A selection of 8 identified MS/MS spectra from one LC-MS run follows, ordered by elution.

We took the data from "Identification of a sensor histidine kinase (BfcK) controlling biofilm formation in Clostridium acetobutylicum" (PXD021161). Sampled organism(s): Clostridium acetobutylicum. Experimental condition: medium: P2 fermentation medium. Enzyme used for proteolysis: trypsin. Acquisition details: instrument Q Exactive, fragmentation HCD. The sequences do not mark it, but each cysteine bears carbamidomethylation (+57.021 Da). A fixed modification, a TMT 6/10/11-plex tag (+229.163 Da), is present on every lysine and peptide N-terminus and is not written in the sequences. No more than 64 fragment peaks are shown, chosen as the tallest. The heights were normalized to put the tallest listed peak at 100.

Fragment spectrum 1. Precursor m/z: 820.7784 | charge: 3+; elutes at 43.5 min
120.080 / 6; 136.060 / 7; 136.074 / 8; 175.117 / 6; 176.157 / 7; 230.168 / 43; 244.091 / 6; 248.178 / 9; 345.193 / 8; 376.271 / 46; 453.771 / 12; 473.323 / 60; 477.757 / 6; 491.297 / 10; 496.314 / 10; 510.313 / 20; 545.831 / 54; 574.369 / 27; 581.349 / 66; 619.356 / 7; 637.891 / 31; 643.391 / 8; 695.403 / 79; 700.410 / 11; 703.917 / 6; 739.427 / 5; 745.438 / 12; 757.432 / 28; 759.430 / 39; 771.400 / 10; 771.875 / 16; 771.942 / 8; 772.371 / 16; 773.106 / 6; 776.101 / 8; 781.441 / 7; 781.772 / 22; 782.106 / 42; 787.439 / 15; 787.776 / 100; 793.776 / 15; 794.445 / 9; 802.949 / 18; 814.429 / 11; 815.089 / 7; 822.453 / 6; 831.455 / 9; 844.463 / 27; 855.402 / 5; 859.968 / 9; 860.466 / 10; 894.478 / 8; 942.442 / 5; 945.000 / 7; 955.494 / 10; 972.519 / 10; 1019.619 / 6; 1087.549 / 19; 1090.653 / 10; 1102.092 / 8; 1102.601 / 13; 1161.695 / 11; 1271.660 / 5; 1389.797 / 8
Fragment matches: y1 376.271; y2 473.323; y3 574.369; y6 855.402; y7 942.442; b1 345.193; b4^2 453.771; b5 1019.619; b5^2 510.313; b6 1090.653; b6^2 545.831; b7 1161.695; b7^2 581.349; b8^2 637.891; b9 1389.797; b9^2 695.403; b10^2 759.430; b11^2 802.949; b12^2 831.455; b13^2 859.968; y4-H3PO4 643.391; y5-H3PO4 700.410; y6-H3PO4 757.432; y7-H3PO4 844.463; y8-H3PO4 972.519; y9-H3PO4 1087.549; y11-H3PO4 1271.660; b12-H2O^2 822.453; b14-H3PO4^2 894.478; b15-H3PO4^2 945.000; precursor-H3PO4^3 787.776; precursor-H2O^3 814.429; internal-DQ 244.091; immonium F 120.080; intact tag 230.168; b13^2+i 860.466
Possible identities:
  DKGFIAALDQSGGS[+79.9663]TPK isolated at M+1: 0.98
Molecular formula: C97[13C]12H179N23[15N]3O35P
Share of listed intensity explained: 73%
Protein's organism: Clostridium acetobutylicum

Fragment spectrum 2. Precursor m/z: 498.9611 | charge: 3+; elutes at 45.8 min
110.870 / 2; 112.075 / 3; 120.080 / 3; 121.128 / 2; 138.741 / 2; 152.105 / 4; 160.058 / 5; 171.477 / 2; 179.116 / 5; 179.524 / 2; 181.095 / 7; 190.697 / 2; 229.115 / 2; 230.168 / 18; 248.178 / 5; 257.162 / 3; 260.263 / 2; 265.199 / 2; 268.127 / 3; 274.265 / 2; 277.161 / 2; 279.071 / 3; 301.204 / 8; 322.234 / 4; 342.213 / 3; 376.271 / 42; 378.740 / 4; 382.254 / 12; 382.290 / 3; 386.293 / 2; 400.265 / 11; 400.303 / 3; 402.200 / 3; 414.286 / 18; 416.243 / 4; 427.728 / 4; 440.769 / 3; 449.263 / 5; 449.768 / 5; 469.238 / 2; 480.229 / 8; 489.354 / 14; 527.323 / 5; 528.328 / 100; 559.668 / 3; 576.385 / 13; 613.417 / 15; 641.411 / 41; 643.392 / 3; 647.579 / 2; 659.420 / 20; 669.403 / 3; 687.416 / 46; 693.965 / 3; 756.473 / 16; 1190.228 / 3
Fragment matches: y1 376.271; y2 489.354; y3 576.385; y5^2 427.728; b1 301.204; b2 414.286; b3 528.328; b4 641.411; y4-H3PO4 659.420; y5-H3PO4 756.473; y5-H3PO4^2 378.740; a2 386.293; a4 613.417; internal-PT[+79.9663] 279.071; intact tag 230.168
Possible identities:
  ALNIPT[+79.9663]SIK: 0.98
Molecular formula: C59[13C]8H118N13[15N]2O20P
Mass error: -0.6 ppm
Share of listed intensity explained: 62%
Protein's organism: Clostridium acetobutylicum

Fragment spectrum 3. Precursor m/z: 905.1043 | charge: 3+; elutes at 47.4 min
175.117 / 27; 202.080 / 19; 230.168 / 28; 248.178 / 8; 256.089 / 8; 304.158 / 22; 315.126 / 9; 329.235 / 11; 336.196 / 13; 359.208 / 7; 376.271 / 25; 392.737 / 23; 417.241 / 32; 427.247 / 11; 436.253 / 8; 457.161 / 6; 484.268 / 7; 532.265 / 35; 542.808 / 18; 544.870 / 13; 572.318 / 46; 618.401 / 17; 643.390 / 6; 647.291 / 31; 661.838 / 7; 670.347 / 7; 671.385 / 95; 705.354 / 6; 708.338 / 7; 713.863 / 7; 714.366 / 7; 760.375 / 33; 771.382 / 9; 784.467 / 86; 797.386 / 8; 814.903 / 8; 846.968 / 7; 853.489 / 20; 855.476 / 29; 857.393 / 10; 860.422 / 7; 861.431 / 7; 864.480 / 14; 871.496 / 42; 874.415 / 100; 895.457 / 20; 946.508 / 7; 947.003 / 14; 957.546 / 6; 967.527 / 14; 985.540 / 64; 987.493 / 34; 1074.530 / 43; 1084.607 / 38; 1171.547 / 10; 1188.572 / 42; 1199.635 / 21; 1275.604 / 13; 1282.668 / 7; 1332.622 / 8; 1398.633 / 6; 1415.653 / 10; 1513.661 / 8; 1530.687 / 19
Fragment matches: y1 175.117; y2 304.158; y3 417.241; y4 532.265; y5 647.291; y6 760.375; y7 874.415; y8 987.493; y9 1074.530; y10 1188.572; y11 1275.604; y12 1332.622; b1 329.235; b3 572.318; b4 671.385; b5 784.467; b6 871.496; b7 985.540; b8 1084.607; b9 1199.635; y7-NH3 857.393; y10-NH3 1171.547; y13-H3PO4 1415.653; y13-H3PO4^2 708.338; y14-H3PO4 1530.687; b6-H2O 853.489; b7-H2O 967.527; b10-H3PO4 1282.668; a4 643.390; a7 957.546; internal-SN 202.080; intact tag 230.168
Possible identities:
  VNEVLSNVDT[+79.9663]GSNSINLDDIER isolated at M+1: 0.98
Molecular formula: C106[13C]4H184N30[15N]O46P
Share of listed intensity explained: 74%
Protein's organism: Clostridium acetobutylicum

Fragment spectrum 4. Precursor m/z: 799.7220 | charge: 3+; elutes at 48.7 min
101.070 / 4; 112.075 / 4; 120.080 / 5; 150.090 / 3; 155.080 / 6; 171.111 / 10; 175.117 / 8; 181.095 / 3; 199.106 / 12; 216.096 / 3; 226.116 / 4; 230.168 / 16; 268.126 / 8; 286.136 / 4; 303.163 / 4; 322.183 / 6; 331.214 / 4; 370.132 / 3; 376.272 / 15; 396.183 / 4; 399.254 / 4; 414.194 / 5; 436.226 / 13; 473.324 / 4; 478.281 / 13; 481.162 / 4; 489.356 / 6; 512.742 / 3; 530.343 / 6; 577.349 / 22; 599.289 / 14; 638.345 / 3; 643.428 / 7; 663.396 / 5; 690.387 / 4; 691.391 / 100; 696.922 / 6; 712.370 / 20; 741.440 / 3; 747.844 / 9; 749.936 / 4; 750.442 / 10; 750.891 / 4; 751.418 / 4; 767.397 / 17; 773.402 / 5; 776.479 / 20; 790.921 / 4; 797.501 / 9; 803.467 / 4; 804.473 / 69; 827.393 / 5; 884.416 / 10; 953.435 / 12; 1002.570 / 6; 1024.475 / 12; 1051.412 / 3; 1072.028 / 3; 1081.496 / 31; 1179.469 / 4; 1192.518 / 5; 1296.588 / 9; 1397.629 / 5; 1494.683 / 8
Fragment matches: y1 175.117; y2 322.183; y3 436.226; y4 599.289; y5 712.370; y6 827.393; y7 884.416; y8 1051.412; y10 1179.469; b1 331.214; b2 478.281; b3 577.349; b4 691.391; b5 804.473; b7 1002.570; y8-H3PO4 953.435; y9-H3PO4 1024.475; y9-H3PO4^2 512.742; y10-H3PO4 1081.496; y12-H3PO4 1296.588; y13-H3PO4 1397.629; y14-H3PO4 1494.683; y14-H3PO4^2 747.844; a4 663.396; a5 776.479; internal-PT-CO 171.111; internal-PT-H2O 181.095; internal-PT 199.106; internal-SQ 216.096; internal-PTS-H2O 268.126; internal-PTS 286.136; internal-PTSQ 414.194; immonium Q 101.070; immonium F 120.080; intact tag 230.168
Possible identities:
  TFVNIPTSQGAS[+79.9663]GDLYNFR isolated at M+1: 0.99
Molecular formula: C101[13C]4H160N26[15N]O35P
Share of listed intensity explained: 75%
Protein's organism: Clostridium acetobutylicum

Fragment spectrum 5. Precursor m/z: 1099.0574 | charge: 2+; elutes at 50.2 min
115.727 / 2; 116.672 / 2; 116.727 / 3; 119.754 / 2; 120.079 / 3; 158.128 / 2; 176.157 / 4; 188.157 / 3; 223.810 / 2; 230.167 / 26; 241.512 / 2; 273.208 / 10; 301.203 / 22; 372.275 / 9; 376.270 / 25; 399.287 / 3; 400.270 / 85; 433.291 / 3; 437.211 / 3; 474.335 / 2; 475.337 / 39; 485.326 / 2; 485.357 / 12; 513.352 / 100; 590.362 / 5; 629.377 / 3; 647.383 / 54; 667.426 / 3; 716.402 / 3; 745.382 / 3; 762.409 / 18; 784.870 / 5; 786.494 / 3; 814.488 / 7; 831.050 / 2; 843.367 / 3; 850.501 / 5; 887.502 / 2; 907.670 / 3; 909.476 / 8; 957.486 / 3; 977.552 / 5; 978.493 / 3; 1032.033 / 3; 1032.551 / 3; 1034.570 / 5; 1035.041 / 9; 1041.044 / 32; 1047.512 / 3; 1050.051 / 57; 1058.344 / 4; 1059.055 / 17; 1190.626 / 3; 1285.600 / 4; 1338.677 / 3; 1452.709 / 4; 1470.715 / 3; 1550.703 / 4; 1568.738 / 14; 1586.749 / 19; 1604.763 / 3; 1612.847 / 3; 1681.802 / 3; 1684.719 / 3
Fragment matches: y1 376.270; y2 475.337; y3 590.362; y4 647.383; y5 762.409; y6 909.476; y13 1684.719; b1 301.203; b2 400.270; b3 513.352; b5 667.426; b6 814.488; b7 977.552; b8 1034.570; b12 1550.703; y4-H2O 629.377; y5-NH3 745.382; y7-H2O 978.493; y10-H3PO4 1285.600; y13-H3PO4 1586.749; b10-H3PO4 1190.626; b12-H3PO4 1452.709; a1 273.208; a2 372.275; a3 485.357; a6 786.494; precursor-H3PO4^2 1050.051; immonium F 120.079; intact tag 230.167
Possible identities:
  AVIPGFYGS[+79.9663]SFN[+0.9840]GDVK: 0.90
Molecular formula: C93[13C]8H152N19[15N]2O31P
Mass error: +4.2 ppm
Share of listed intensity explained: 77%
Protein's organism: Clostridium acetobutylicum

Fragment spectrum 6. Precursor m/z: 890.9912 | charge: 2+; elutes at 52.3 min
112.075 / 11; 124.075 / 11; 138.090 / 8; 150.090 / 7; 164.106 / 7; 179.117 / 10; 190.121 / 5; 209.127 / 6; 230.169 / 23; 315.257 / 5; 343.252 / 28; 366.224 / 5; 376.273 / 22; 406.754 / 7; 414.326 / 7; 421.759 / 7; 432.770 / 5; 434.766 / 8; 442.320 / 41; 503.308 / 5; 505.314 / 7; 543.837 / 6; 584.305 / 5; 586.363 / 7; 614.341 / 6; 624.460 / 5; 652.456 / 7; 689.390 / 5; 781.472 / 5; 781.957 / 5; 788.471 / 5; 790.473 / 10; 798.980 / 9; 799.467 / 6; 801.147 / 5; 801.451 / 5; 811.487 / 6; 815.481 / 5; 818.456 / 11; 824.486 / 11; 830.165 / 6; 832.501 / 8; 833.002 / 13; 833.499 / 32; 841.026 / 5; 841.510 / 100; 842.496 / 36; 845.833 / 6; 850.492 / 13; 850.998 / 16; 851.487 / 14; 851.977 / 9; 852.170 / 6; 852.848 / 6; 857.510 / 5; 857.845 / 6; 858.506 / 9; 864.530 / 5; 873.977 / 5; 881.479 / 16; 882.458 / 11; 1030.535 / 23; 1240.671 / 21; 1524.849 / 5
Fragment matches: y1 376.273; y2 505.314; b1 343.252; b2 442.320; b4 652.456; b6 864.530; y5-H3PO4 818.456; y7-H3PO4 1030.535; y9-H3PO4 1240.671; a1 315.257; a2 414.326; a4 624.460; precursor-H2O^2 881.479; intact tag 230.169
Possible identities:
  LVPIPDMS[+79.9663]LEK isolated at M+1: 0.99
Molecular formula: C72[13C]8H137N14[15N]2O24PS
Share of listed intensity explained: 30%
Protein's organism: Clostridium acetobutylicum

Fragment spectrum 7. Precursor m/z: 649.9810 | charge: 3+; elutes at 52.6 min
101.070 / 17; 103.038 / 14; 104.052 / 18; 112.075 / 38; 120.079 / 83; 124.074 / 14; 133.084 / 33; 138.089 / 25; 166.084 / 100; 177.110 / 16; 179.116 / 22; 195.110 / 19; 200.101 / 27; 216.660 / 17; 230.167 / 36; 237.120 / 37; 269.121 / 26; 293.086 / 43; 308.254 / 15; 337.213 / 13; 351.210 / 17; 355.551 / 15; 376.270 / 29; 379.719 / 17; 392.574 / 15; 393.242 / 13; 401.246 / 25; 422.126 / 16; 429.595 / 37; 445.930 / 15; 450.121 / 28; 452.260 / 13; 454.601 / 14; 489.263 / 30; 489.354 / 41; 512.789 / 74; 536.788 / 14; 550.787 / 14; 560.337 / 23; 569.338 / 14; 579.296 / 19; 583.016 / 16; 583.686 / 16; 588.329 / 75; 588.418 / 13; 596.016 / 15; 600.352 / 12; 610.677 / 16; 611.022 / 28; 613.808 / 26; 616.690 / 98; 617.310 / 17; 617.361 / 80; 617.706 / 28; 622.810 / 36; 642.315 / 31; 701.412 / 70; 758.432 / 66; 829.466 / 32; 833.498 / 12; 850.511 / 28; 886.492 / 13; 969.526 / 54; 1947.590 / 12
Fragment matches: y1 166.084; y2 237.120; b2 489.263; b3 588.329; b4 701.412; b5 758.432; b6 829.466; b7 886.492; b8-H3PO4 969.526; a3 560.337; precursor-H3PO4^3 617.310; immonium Q 101.070; immonium M 104.052; immonium F 120.079; intact tag 230.167
Possible identities:
  VCVIGAGT[+79.9663]MGSGIAQAF: 0.95
Molecular formula: C78[13C]4H136N20[15N]O27PS2
Mass error: +0.7 ppm
Share of listed intensity explained: 35%
Protein's organism: Clostridium acetobutylicum

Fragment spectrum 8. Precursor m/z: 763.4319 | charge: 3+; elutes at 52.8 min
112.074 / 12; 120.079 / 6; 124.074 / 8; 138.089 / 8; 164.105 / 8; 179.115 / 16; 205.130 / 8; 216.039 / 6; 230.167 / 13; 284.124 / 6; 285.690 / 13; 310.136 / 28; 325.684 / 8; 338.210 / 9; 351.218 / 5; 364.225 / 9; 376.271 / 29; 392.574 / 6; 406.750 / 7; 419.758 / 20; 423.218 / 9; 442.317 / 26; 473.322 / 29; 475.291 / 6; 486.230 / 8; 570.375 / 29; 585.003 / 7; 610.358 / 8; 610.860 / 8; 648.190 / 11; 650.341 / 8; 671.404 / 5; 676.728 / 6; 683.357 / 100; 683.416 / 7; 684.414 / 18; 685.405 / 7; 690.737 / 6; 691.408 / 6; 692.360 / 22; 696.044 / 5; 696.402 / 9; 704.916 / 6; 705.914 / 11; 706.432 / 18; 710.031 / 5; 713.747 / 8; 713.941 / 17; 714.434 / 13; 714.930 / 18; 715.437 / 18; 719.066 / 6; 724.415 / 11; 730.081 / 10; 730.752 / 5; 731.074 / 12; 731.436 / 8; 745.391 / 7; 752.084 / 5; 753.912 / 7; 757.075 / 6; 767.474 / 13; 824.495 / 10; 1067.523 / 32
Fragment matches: y1 376.271; y2 473.322; y3 570.375; y3^2 285.690; y4 684.414; y9^2 610.358; b2 442.317; b5 767.474; b6 824.495; b7 1067.523; precursor-H3PO4^3 730.081; precursor-NH3^3 757.075; internal-PPD 310.136; internal-PPDL 423.218; internal-PPDLLN 650.341; immonium Y(ph) 216.039; intact tag 230.167; y9^2+i 610.860
Possible identities:
  LVPIDGY[+79.9663]PPDLLNPPK isolated at M+2: 0.90
Molecular formula: C99[13C]8H171N20[15N]2O30P
Share of listed intensity explained: 36%